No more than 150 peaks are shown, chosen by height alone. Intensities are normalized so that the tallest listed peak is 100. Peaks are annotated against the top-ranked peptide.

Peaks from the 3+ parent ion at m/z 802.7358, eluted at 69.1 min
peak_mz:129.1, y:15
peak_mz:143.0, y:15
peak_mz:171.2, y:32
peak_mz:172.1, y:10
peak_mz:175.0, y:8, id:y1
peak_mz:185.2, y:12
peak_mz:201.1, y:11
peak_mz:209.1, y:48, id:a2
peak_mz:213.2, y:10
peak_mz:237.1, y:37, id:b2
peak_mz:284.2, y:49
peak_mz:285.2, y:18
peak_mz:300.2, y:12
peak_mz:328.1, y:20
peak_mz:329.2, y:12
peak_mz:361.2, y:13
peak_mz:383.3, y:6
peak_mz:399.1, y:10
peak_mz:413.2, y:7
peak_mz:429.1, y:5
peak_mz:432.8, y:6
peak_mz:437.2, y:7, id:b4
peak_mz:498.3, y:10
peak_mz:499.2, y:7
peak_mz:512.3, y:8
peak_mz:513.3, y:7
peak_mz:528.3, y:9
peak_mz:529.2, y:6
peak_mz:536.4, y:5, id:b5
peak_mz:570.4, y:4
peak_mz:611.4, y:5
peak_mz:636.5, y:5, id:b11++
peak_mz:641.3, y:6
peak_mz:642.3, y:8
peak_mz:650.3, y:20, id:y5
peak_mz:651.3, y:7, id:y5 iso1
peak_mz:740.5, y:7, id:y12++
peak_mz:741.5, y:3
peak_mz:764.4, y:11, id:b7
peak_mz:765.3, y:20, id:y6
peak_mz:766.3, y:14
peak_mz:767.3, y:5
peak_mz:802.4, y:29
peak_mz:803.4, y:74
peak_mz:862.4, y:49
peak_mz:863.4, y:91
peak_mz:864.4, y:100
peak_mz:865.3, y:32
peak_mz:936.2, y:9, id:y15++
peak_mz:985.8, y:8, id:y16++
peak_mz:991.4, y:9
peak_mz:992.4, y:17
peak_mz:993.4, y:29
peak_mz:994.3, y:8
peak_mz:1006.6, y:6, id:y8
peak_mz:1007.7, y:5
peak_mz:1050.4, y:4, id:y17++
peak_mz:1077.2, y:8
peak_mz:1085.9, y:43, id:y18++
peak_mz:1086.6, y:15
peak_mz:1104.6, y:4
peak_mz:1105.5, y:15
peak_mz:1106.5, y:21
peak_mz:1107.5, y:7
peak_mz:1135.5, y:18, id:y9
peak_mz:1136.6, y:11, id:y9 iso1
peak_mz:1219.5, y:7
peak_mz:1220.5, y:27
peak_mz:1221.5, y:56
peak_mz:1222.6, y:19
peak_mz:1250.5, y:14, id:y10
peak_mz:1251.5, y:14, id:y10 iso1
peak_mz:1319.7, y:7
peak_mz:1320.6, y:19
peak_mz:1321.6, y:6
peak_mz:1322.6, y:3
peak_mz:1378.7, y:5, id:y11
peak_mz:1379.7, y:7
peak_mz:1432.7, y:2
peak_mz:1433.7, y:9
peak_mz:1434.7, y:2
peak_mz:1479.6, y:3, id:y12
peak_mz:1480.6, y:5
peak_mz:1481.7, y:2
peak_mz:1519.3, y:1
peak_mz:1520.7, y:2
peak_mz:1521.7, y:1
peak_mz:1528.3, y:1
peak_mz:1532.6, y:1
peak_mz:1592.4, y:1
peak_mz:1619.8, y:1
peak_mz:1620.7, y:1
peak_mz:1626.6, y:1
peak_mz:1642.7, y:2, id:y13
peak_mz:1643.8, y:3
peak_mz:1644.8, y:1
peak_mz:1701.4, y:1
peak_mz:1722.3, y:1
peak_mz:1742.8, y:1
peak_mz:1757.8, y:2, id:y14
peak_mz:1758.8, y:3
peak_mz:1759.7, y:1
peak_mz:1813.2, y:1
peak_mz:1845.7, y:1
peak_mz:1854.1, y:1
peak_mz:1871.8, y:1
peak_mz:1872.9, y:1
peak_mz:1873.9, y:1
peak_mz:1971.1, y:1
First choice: HVAEVLDYTKDEQLDSLFQR (firm)
Chemical formula: C106H164N28O36
Precursor error: -0.3 ppm
Intensity explained: 23%
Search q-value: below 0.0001
Protein: Eukaryotic translation initiation factor 2 subunit 1 (eif2s1, Q7ZTK4)
Residues: 114-133
Neutral mass: 2405.186 Da

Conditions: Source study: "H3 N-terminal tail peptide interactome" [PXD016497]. Taxonomy: Xenopus laevis. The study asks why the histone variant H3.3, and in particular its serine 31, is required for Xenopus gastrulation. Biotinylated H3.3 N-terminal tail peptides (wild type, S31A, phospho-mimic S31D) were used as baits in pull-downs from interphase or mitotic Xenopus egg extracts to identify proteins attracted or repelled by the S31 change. Conditions of this sample: material: egg extract; extract: biotinylated H3.3 N-terminal tail peptide pull-down, streptavidin beads. The peptides come from proteins digested with trypsin. How were the spectra acquired? On Orbitrap Fusion, using HCD. Low-resolution MS/MS; allow 0.5 m/z on fragment masses.